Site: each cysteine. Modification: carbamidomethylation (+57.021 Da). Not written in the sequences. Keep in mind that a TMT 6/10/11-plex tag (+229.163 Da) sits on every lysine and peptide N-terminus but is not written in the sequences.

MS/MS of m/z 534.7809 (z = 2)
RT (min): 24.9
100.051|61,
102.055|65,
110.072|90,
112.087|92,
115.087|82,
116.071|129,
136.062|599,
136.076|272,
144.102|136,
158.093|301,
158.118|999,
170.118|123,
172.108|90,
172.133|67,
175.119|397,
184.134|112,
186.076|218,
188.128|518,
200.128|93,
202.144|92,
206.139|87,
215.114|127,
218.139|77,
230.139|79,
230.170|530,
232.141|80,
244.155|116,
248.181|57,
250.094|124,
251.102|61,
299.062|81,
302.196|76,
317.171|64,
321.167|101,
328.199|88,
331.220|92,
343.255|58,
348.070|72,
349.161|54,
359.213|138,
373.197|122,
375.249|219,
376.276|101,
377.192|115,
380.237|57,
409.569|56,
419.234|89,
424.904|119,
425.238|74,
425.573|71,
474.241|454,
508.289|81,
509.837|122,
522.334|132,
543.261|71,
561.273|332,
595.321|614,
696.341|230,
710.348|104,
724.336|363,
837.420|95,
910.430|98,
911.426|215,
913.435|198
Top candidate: EDSYLGR (confident, 99%)
Formula: C43[13C]4H74N11[15N]O16
Monoisotopic mass: 1067.5450 Da
Error: +2.1 ppm
Intensity explained: 42%
Cleavages seen: 6 of 6
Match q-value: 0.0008
Observed mass: 1067.547 Da
Order taken from the database: none
Fragment ions:
102.055	imm. E
112.087	imm. R-NH3
136.076	imm. Y
158.093	y1-NH3
175.119	y1
215.114	y2-NH3
230.170	intact tag
232.141	y2
328.199	y3-NH3
331.220	a1
359.213	b1
474.241	b2
508.289	y4
543.261	b3-H2O
561.273	b3
595.321	y5
696.341	a4
710.348	y6
724.336	b4
837.420	b5

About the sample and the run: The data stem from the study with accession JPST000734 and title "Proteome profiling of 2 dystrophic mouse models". organism=Mus musculus. Sample conditions: strain: C57BL/6 background; material: tibialis anterior muscle; health: mixed: healthy and Duchenne muscular dystrophy models; time: 80 weeks of age; multiplexed genotypes: wild type, mdx, mdx52 (3 mice each); fraction: IEF fraction 30. Cleaved with trypsin. MS/MS on Q Exactive, fragmentation by HCD.